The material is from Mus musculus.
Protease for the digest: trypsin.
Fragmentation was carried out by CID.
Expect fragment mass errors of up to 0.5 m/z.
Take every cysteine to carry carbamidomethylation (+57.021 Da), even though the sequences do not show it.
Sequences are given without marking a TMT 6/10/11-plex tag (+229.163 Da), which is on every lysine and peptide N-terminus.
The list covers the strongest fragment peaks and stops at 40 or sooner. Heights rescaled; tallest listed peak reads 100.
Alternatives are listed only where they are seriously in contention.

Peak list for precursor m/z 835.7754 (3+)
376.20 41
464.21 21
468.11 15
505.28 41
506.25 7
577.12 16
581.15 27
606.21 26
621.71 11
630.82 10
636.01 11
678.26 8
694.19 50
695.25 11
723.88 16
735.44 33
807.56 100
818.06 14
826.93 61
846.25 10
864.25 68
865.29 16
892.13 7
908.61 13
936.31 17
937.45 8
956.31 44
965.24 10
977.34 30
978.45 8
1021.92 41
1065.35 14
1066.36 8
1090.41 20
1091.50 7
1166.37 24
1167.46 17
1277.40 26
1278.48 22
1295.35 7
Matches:
#1 ELQPSIIFIDEVDSLLCER, about even
Measured neutral mass: 2504.304 Da
Assigned peaks: 464.21 [y3]; 577.12 [y4]; 636.01 [b9++]; 807.56 [b12++]; 908.61 [b14++]; 965.24 [b15++]; 1021.92 [b16++]; 1166.37 [b18++]; 956.31 [b15-H2O++]